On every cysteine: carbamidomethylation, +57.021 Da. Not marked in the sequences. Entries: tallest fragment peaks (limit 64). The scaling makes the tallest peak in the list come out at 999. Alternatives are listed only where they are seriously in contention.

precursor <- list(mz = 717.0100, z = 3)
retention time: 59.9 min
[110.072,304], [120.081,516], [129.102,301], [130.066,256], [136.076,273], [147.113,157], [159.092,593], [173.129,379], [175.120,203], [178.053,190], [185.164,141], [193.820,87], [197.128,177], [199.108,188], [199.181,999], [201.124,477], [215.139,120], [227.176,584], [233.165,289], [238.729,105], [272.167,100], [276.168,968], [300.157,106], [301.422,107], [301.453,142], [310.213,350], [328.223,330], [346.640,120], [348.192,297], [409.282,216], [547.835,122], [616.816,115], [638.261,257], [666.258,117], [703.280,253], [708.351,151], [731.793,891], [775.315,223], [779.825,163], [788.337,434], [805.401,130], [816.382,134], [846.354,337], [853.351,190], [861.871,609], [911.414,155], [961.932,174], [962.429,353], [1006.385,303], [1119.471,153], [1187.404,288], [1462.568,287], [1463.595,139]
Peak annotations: 175.120 [y1 +R]; 276.168 [y2 +T]; 638.261 [y5 +CSD]; 775.315 [y6 +H]; 846.354 [y7 +A]; 1006.385 [y8 +C]; 1119.471 [y9 +L]; 703.280 [y12++ +GND]; 1462.568 [y13 +G]; 731.793 [y13++]; 788.337 [y14++ +I]; 861.871 [y15++ +F]; 911.414 [y16++ +V]; 961.932 [y17++ +T]; 227.176 [b2 +II]; 328.223 [b3 +T]; 666.258 [y11-NH3++]; 779.825 [y14-NH3++]; 853.351 [y15-NH3++]; 310.213 [b3-H2O]; 409.282 [b4-H2O]; 199.181 [a2]; 173.129 [int. TV-CO]; 197.128 [int. IT-H2O]; 201.124 [int. TV]; 215.139 [int. IT]; 348.192 [int. TVF]; 110.072 [immonium H]; 120.081 [immonium F]; 962.429 [y17++ M+1]
Hits: {"IITVFIGGNDLCAHCSDTR": "99%"}
PTMs: only the fixed ones
Formula: C90H145N27O30S2
Explained intensity: 72%
Cleavages seen: 13 of 18
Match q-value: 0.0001
Protein: Phospholipase B1, membrane-associated isoform X1 (plb1, A0AC58HRP9)
Taxon: Danio rerio
Observed mass: 2148.008 Da

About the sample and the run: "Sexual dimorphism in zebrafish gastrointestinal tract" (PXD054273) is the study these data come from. Organism of origin: Danio rerio. Label-free proteomics of the zebrafish gastrointestinal tract to identify proteins underlying sexual dimorphism in digestion, absorption and drug metabolism. Experimental condition: material: gastrointestinal tract. The sample was digested using trypsin. Acquired on Q Exactive HF with HCD.